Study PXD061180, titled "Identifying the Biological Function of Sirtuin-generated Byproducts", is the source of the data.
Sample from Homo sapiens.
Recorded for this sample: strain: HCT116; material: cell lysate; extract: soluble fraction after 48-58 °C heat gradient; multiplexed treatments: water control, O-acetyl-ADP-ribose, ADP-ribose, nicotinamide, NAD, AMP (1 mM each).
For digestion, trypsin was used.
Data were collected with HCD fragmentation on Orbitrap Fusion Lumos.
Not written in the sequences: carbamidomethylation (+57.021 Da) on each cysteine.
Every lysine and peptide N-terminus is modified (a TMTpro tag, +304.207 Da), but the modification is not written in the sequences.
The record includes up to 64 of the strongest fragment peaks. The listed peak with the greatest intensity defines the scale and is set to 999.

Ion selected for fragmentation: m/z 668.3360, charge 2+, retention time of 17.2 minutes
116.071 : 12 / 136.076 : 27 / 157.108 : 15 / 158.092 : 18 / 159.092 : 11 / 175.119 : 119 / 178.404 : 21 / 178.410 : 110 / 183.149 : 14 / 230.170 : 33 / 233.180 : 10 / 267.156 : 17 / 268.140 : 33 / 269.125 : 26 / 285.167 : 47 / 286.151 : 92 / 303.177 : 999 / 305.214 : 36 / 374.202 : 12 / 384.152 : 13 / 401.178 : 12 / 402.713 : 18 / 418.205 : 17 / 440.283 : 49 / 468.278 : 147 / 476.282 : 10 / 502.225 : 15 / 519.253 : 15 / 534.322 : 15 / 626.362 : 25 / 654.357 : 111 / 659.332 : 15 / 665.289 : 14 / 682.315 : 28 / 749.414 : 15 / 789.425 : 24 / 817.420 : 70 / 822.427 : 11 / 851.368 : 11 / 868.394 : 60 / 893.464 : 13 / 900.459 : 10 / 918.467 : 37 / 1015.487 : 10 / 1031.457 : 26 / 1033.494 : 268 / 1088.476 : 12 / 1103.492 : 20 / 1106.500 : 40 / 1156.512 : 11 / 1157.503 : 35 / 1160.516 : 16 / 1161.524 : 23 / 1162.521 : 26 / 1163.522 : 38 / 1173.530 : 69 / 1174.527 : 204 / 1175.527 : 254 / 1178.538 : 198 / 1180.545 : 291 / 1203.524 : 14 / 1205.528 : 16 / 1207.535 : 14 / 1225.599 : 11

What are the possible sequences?
YWYTDQR
Probability correct: 0.99
Alternatives: none found

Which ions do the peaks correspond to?
136.08 -> Y immonium; 157.11 -> y1-H2O; 158.09 -> y1-NH3; 159.09 -> W immonium; 175.12 -> y1; 285.17 -> y2-H2O; 286.15 -> y2-NH3; 303.18 -> y2; 305.21 -> cleaved tag; 401.18 -> y3-NH3; 418.21 -> y3; 440.28 -> a1; 468.28 -> b1; 502.23 -> y4-NH3; 519.25 -> y4; 626.36 -> a2; 654.36 -> b2; 659.33 -> p-H2O^2; 665.29 -> y5-NH3; 682.32 -> y5; 789.43 -> a3; 817.42 -> b3; 851.37 -> y6-NH3; 868.39 -> y6; 900.46 -> b4-H2O; 918.47 -> b4; 1015.49 -> b5-H2O; 1033.49 -> b5

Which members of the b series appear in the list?
b1, b2, b3, b4 and b5.